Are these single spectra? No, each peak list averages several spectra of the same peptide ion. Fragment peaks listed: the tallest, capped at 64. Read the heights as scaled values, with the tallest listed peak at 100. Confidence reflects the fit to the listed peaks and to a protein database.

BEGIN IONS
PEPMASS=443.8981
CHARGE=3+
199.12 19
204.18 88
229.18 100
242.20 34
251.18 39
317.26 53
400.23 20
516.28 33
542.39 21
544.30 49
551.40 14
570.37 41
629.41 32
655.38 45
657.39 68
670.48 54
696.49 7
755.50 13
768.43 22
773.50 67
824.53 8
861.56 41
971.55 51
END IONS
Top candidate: LDLQSGFDHLGK
How sure: 0.90
PTMs: none
Formula: C59H92N16O19
Theoretical neutral mass: 1328.6725 Da
Explained intensity: 39%
Bond coverage: 4 of 11
Residues the ladder does not order: L1-D2, L3-S5, G6-H9, G11-K12
Ions assigned: 204.18 (y2), 317.26 (y3), 773.50 (y7), 229.18 (b2), 755.50 (y7-H2O), 542.39 (y10-H2O++), 551.40 (y10++ or y5-H2O)

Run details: Sample species: Zea mays. Fragmentation: HCD. Fragments were measured at unit resolution, so match them within 0.5 m/z.